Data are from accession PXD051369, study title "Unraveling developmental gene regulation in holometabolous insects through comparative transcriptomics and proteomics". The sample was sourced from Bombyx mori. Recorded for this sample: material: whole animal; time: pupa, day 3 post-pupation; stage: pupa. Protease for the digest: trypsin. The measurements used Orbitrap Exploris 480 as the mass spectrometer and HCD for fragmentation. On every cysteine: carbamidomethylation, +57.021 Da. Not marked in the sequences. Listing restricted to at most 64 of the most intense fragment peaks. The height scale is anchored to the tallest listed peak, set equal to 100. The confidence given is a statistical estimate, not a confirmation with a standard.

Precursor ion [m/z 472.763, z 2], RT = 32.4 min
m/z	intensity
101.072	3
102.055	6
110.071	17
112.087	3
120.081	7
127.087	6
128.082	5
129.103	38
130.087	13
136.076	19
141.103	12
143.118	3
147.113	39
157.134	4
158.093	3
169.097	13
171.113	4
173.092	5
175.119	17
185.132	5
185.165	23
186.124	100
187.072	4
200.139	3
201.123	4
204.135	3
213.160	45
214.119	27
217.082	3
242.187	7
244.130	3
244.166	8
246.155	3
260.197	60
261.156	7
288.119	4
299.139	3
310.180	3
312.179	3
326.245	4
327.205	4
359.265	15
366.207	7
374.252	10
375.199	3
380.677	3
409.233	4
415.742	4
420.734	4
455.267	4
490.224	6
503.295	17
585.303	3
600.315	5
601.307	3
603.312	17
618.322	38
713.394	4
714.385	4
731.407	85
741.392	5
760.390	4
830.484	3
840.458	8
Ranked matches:
1. NVLDEARK - very strong
Modified residues: none; Monoisotopic mass: 943.5087 Da; Matched intensity: 60%; Bonds covered: 6 of 7; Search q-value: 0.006; Protein match: V-type proton ATPase subunit E (732990, Q1HPS9); Organism: Bombyx mori; Precursor neutral mass: 943.511 Da; Residues the ladder does not order: A6-R7
Identified fragments:
102.055	imm E
112.087	imm R-NH3
129.103	y1-H2O+
130.087	y1-NH3+
147.113	y1+
185.165	int VL-CO
186.124	a2+
213.160	int VL
214.119	b2+
310.180	b3-NH3+
327.205	b3+
366.207	y6++
374.252	y3+
415.742	y7++
503.295	y4+
600.315	y5-H2O+
618.322	y5+
713.394	y6-H2O+
714.385	y6-NH3+
731.407	y6+